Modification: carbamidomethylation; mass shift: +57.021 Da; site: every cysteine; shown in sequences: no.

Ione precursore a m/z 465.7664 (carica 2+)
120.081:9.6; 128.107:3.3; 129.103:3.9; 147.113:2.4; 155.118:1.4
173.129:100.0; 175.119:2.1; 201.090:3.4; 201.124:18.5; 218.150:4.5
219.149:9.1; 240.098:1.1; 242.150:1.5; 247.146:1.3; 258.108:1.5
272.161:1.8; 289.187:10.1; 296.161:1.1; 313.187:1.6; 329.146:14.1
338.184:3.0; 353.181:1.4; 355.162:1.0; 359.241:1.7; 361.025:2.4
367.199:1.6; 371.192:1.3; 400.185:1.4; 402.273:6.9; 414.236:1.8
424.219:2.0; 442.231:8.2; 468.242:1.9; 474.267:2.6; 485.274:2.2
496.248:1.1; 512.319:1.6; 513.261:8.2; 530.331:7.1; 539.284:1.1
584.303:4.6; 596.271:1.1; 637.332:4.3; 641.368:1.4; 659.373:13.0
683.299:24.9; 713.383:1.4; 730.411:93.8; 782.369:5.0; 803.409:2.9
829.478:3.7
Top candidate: TVAEQLAAK
Estimated confidence: 0.99
Modifications: none
Monoisotopic mass: 929.5182 Da
Precursor error: +0.1 ppm
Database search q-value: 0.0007
Neutral mass: 929.518 Da
Fragment assignments:
- a_2, 173.129
- y_7, 730.411
- b_2, 201.124
- int(AEQ), 329.146
- y_6, 659.373
- y_3, 289.187
- int(AEQL), 442.231
- y_5, 530.331
- y_4, 402.273
- y_2, 218.150
- y_1-H2O, 129.103
- y_8, 829.478
- y_1, 147.113
- b_3, 272.161
- int(QLA), 313.187
- int(EQ), 258.108
- int(QL), 242.150
- y_6-H2O, 641.368
- int(EQL-H2O), 353.181
- b_7, 713.383
- int(EQL), 371.192
- int(EQ-H2O), 240.098

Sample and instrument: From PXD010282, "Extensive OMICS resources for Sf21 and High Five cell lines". The study's record names Spodoptera frugiperda and Trichoplusia ni. The sample: strain: High Five; material: cells; extract: tryptic peptides, high pH reversed-phase prefractionated; method: MaxQuant Andromeda peak list, HCD FTMS. enzyme=trypsin. These are deconvoluted peaks, so an ion of higher charge, the precursor included, can appear at its 1+ m/z.